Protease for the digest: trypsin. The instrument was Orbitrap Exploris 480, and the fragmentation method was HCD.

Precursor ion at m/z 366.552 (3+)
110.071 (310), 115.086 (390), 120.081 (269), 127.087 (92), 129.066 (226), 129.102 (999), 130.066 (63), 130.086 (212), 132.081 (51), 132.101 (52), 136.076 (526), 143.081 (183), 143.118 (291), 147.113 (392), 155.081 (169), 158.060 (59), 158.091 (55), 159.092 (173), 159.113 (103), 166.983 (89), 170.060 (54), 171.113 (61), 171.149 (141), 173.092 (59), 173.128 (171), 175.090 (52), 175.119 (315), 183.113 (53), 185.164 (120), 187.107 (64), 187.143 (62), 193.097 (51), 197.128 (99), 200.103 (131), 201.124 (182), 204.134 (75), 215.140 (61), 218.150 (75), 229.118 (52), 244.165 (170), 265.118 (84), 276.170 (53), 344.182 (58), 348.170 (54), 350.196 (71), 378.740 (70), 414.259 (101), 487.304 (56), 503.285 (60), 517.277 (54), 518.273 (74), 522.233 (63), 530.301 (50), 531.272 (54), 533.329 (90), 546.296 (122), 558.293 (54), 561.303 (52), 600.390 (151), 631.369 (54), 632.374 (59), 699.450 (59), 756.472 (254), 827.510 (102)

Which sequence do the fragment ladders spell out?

Neutral precursor mass: 1096.634 Da, from m/z 366.552 at charge 3+.

y series, C-terminal residue first, counted from water plus a proton (19.018):
y1 147.113: +128.095 = K
y? 487.304: +340.191 = residues not identified by this step
y? 600.390: +113.086 = L/I
y? 699.450: +99.060 = V
y? 756.472: +57.022 = G
y? 827.510: +71.038 = A
Between the last y ion and the whole peptide (MH+): 270.13 = a gap (could be N + R, in either order)

b fragments, read from the N-terminus, starting with one proton (1.007):
b2 143.081: +142.074 = a mass that would fit A + A
b3 200.103: +57.022 = G

Given the precursor mass, the b ion at 200.103 and the y ion at 827.510 break bonds that are 71.04 apart: A

These steps get as far as {142.074}GAAGVL{340.191}K, leaving the gaps open. Leu and Ile weigh the same, so both are written L.

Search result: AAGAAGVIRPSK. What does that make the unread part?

Gap 142.074 -> AA (142.074)
Gap 340.191 -> RPS (340.186)
Calculated mass 1096.635 Da; observed 1096.634 Da.

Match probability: 0.99
Marked peaks:
a2+	115.086
y1-H2O+	129.102
y1-NH3+	130.086
b2+	143.081
y1+	147.113
b3+	200.103
y7++	378.740
y8++	414.259
y4+	487.304
y5+	600.390
y6+	699.450
y7+	756.472
y8+	827.510